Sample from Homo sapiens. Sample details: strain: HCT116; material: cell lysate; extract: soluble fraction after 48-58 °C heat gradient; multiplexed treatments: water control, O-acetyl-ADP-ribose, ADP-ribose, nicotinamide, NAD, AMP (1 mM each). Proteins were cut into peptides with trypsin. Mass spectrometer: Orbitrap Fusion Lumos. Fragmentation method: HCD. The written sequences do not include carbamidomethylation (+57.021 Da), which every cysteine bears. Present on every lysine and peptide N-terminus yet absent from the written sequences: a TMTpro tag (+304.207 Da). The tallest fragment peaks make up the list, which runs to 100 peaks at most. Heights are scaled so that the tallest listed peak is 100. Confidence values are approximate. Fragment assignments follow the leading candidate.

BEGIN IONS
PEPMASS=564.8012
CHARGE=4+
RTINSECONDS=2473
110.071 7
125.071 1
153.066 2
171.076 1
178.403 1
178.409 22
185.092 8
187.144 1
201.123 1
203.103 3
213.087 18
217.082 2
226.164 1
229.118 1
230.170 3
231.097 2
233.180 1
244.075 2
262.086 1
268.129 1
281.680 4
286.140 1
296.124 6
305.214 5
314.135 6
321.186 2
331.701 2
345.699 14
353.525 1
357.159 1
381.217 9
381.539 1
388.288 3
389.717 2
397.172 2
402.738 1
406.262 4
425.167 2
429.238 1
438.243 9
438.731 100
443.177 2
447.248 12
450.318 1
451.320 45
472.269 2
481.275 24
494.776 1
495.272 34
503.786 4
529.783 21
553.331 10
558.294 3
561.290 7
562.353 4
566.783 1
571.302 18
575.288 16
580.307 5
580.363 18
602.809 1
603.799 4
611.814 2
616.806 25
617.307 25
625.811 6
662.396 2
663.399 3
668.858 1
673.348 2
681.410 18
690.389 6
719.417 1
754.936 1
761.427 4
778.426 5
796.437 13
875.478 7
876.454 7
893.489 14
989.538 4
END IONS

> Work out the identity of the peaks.
mz,ion
451.320,y1
226.164,y1^2
580.363,y2
681.410,y3
796.437,y4
893.489,y5
447.248,y5^2
503.786,y6^2
406.262,b1
553.331,b2
690.389,b3
345.699,b3^2
761.427,b4
381.217,b4^2
876.454,b5
438.731,b5^2
989.538,b6
495.272,b6^2
575.288,b7^2
625.811,b8^2
562.353,y2-18
281.680,y2-18^2
663.399,y3-18
778.426,y4-18
389.717,y4-18^2
875.478,y5-18
438.243,y5-18^2
616.806,b8-18^2
673.348,b9-18^2
662.396,a3
185.092,int(PD-28)
201.123,int(DI-28)
203.103,int(TE-28)
213.087,int(PD)
217.082,int(DT)
229.118,int(DI)
231.097,int(TE)
244.075,int(CT-18)
262.086,int(CT)
296.124,int(PDT-18)
314.135,int(PDT)
443.177,int(PDTE)
110.071,imm. H
305.214,whole tag
617.307,b8-18^2+i

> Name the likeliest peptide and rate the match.
TFHADICTLPDTEK - 0.99

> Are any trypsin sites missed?
None present.

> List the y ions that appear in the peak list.
y1, y2, y3, y4, y5 and y6.

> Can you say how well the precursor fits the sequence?
Theoretical m/z 564.8011; mass error +0.2 ppm.